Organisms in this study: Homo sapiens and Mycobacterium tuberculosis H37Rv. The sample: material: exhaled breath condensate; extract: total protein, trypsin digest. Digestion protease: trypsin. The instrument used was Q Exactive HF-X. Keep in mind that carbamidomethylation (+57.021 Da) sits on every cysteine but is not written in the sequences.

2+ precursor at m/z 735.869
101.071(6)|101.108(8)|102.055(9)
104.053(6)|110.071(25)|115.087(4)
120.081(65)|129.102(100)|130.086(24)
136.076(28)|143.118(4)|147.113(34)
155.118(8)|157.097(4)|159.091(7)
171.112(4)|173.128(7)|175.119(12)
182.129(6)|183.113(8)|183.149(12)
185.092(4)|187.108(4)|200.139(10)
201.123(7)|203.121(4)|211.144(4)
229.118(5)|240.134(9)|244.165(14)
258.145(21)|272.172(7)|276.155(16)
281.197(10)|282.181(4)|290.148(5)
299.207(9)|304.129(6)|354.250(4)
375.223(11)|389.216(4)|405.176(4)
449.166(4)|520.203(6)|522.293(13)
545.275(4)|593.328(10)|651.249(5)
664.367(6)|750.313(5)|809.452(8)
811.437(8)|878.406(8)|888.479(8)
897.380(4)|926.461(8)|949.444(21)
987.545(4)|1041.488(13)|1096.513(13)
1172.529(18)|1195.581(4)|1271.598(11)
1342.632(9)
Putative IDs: {"KAVMDDFAAFVEK": "99%"}
Modified residues: none; Chemical formula: C67H103N15O20S; Theoretical neutral mass: 1469.7225 Da; Bond coverage: 12 of 12; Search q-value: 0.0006; Protein match: Albumin (ALB, P02768); Species: Homo sapiens; Precursor neutral mass: 1469.723 Da; Specificity: one end was not made by the enzyme; Residues whose order the peaks leave open: none
What each peak is: 147.113 = y1+ +K; 276.155 = y2+ +E; 375.223 = y3+ +V; 522.293 = y4+ +F; 593.328 = y5+ +A; 664.367 = y6+ +A; 811.437 = y7+ +F; 926.461 = y8+ +D; 1041.488 = y9+ +D; 1172.529 = y10+ +M; 1271.598 = y11+ +V; 1342.632 = y12+ +A; 200.139 = b2+ +KA; 299.207 = b3+ +V; 545.275 = b5+ +MD; 878.406 = b8+ +DFA; 949.444 = b9+ +A; 1096.513 = b10+ +F; 1195.581 = b11+ +V; 129.102 = y1-H2O+; 130.086 = y1-NH3+; 258.145 = y2-H2O+; 182.129 = b2-H2O+; 183.113 = b2-NH3+; 281.197 = b3-H2O+; 282.181 = b3-NH3+; 101.108 = a1+; 143.118 = int(AV-CO); 171.112 = int(AV); 201.123 = int(VE-CO); 229.118 = int(VE); 290.148 = int(FAA); 389.216 = int(AAFV); 405.176 = int(DFAA); 449.166 = int(DDFA); 102.055 = imm E; 104.053 = imm M; 120.081 = imm F